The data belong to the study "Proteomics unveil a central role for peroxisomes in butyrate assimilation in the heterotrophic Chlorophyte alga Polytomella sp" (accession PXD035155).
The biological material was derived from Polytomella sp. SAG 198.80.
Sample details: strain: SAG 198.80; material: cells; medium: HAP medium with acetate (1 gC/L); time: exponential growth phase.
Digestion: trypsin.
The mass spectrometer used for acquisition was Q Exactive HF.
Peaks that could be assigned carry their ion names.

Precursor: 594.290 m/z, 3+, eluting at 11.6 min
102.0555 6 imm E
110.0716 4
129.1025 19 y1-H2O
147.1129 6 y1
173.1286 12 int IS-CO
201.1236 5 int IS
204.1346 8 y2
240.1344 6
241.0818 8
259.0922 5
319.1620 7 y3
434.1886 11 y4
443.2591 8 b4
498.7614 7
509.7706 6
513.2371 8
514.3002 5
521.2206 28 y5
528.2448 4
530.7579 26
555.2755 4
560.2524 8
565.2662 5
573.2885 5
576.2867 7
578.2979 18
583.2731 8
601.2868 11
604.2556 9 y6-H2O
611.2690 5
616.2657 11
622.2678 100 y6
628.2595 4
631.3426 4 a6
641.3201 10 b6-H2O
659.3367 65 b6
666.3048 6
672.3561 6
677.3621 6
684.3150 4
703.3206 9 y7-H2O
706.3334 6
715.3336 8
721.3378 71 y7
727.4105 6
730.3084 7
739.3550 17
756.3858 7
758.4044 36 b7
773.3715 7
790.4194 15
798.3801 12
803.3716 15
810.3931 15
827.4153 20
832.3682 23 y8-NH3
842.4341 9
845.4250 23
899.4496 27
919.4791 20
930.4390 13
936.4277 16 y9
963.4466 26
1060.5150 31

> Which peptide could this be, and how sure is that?
KSNISEVSSQVTSDDGK, firm

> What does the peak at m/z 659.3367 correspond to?
The peak at m/z 659.3367 is the ion b6, which here means the first 6 residues (KSNISE), charge 1+.